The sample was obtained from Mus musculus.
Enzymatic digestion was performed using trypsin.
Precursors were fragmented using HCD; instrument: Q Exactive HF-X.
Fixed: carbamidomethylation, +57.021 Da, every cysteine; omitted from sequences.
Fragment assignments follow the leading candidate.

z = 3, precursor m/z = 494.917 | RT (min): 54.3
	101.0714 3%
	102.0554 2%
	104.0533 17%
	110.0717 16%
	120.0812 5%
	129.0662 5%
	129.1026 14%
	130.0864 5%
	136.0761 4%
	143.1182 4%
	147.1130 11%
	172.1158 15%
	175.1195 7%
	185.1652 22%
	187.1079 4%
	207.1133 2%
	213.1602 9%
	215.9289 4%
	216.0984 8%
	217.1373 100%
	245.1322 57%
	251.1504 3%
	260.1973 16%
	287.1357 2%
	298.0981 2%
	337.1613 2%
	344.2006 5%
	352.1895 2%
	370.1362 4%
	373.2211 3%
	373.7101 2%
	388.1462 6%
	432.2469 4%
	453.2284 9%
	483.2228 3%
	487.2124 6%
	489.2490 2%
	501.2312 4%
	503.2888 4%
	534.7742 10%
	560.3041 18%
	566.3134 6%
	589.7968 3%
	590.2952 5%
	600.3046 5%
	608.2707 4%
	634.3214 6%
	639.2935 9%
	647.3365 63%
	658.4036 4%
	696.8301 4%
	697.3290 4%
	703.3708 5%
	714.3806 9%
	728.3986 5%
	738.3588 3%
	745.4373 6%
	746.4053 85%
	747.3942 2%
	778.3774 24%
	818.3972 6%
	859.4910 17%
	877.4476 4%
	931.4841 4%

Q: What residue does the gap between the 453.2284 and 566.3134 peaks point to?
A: gap=113.0850; residue=leucine or isoleucine (L/I); residue mass=113.0841

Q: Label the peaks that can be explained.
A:
101.0714 → imm. Q
104.0533 → imm. M
110.0717 → imm. H
120.0812 → imm. F
175.1195 → y1
216.0984 → b2
287.1357 → b3
337.1613 → internal-AQH
352.1895 → y5^2+
453.2284 → y3
534.7742 → y8^2+
566.3134 → y4
589.7968 → y9-H2O^2+
590.2952 → y9-NH3^2+
634.3214 → y10^2+
703.3708 → y5
818.3972 → y6
931.4841 → y7

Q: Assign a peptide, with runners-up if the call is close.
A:
#1 TNAQHLDHIMFR - 0.99
Looks chimeric with: MLVSGAGDIK (2+), giving y1 147.1130, b2 245.1322, y2 260.1973, b3 344.2006, y4 432.2469, y6 560.3041, y7 647.3365, y8 746.4053, y9 859.4910